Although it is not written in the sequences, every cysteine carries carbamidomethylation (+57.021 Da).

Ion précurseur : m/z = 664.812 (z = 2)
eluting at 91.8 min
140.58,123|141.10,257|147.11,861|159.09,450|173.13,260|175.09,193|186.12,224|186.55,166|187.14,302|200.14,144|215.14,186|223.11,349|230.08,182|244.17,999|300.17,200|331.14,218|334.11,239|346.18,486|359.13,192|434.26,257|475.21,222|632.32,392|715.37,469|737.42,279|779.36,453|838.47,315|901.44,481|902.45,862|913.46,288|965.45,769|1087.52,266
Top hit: YSLWM(+15.99)TESAPK, probability 99%
Formula: C60H89N13O19S; Intensity explained: 49%; Cleavages seen: 5 of 10; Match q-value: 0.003; Protein match: Polyketide cyclase (B9G79_09465, A0A1Z3N8L1); Measured neutral mass: 1327.609 Da
Peak assignments: y1 = 147.11 | Imm-W = 159.09 | a2 = 223.11 | y2 = 244.17 | internal LW = 300.17 | b3-H2O = 346.18 | y6 = 632.32 | y7 = 779.36 | y8-CH4SO = 901.44 | y8 = 965.45

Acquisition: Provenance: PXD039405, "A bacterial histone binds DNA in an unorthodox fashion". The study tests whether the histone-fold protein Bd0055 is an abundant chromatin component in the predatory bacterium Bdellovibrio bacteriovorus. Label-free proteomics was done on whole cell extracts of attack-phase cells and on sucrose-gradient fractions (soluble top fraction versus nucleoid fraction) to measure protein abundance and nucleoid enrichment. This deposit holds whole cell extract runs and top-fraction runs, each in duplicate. Experimental condition: organism: Bdellovibrio bacteriovorus; material: cells; extract: whole cell extract; method: Q Exactive, HCD, 120 min gradient. Proteins were proteolysed with trypsin. Precursor fragmentation: HCD.